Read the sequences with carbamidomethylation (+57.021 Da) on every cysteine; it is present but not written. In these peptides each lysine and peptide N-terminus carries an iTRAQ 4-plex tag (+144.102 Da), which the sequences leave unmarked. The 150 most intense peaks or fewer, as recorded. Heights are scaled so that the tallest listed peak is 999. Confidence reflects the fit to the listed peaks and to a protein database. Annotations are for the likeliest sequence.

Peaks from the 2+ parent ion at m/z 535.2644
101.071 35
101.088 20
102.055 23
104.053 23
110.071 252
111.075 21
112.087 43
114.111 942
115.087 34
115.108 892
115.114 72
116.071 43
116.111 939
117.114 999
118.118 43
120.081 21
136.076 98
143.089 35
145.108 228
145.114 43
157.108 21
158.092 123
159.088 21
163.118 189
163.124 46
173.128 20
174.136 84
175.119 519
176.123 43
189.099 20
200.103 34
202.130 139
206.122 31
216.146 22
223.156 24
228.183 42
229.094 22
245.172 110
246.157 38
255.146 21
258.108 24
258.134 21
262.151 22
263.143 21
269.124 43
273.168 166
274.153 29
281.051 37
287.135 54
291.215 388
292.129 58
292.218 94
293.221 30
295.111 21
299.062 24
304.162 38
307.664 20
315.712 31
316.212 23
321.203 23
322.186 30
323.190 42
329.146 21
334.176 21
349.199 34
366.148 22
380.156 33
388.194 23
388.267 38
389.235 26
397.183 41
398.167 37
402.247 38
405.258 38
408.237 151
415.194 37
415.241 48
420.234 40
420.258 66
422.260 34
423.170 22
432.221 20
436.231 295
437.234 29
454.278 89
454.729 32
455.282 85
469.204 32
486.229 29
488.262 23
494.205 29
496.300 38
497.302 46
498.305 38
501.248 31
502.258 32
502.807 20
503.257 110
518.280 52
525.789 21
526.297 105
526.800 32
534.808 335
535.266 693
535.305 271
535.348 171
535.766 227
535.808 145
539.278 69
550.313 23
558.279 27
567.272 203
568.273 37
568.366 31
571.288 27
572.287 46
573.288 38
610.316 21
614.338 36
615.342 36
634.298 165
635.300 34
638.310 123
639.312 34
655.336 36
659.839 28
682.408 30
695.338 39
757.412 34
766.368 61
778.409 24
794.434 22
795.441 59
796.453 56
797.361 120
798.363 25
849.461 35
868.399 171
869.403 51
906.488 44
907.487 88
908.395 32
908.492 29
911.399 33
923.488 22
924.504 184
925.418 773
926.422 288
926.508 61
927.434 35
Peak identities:
| m/z | ion |
|---|---|
| 175.12 | y1 |
| 304.16 | y2 |
| 432.22 | y3 |
| 503.26 | y4 |
| 634.30 | y5 |
| 797.36 | y6 |
| 868.40 | y7 |
| 202.13 | b1 |
| 273.17 | b2 |
| 436.23 | b3 |
| 567.27 | b4 |
| 638.31 | b5 |
| 766.37 | b6 |
| 157.11 | y1-18 |
| 158.09 | y1-17 |
| 287.14 | y2-17 |
| 415.19 | y3-17 |
| 486.23 | y4-17 |
| 174.14 | a1 |
| 245.17 | a2 |
| 408.24 | a3 |
| 539.28 | a4 |
| 610.32 | a5 |
| 535.27 | parent^2 |
| 329.15 | int(AQE) |
| 366.15 | int(AYM) |
| 494.21 | int(YMAQ) |
| 101.07 | imm Q |
| 102.06 | imm E |
| 104.05 | imm M |
| 112.09 | imm R-17 |
| 136.08 | imm Y |
| 145.11 | whole tag |
| 114.11 | tag reporter |
| 115.11 | tag reporter |
| 115.11 | tag reporter |
| 116.11 | tag reporter |
| 117.11 | tag reporter |
| 118.12 | tag reporter isotope |
| 176.12 | y1 isotope |
| 437.23 | b3 isotope |
| 535.77 | parent^2 isotope |
| 568.27 | b4 isotope |
| 635.30 | y5 isotope |
| 639.31 | b5 isotope |
| 798.36 | y6 isotope |
| 869.40 | y7 isotope |
Interpretation: GAYMAQER (prob. 0.99)
Modifications: only the fixed ones
Elemental formula: C42[13C]3H72N13[15N]O14S
Calculated mass: 1068.5144 Da
Cleavages seen: 7 of 7
Source protein: Proline dehydrogenase 1, mitochondrial (Prodh, Q9WU79)
Position in protein: 443-450
Species: Mus musculus
Order not fixed by the main ion series: none

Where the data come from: Sample organism: Mus musculus. The sample: material: sperm; itraq mix: Cmtm4 knockout and wild type. Peptides were generated by digestion with trypsin. Spectrometer: Q Exactive.